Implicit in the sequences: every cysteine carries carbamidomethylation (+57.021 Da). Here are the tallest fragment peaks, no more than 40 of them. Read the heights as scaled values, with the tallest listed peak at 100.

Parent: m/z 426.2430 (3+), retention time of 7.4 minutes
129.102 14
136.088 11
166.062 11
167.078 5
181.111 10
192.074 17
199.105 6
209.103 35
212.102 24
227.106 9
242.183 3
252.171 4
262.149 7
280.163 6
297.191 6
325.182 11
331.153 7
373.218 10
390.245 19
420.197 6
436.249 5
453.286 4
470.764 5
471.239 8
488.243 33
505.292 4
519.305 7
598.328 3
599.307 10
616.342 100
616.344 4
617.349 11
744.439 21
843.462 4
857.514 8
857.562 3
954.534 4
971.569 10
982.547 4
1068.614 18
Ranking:
* AHPNLKPESRK | 99%
Elemental formula: C55H93N19O16
Intensity explained: 62%
Bonds covered: 6 of 10
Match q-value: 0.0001
Ions assigned: y3 (390.245) | y5 (616.342) | y6 (744.439) | y7 (857.514) | y8 (971.569) | y9 (1068.614) | b2 (209.103) | b4 (420.197) | y1-H2O (129.102) | y3-NH3 (373.218) | y5-H2O (598.328) | y5-NH3 (599.307) | y8-NH3 (954.534) | a2 (181.111) | internal PN (212.102) | y5 M+1 (617.349)

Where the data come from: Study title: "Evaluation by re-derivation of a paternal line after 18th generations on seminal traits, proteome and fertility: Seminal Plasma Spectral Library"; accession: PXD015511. Source organism: Oryctolagus cuniculus. The sample: strain: paternal line R; material: seminal plasma; extract: 1D SDS-PAGE gel slices, in-gel trypsin digest. Digestion enzyme: trypsin. Which instrument? TripleTOF 5600.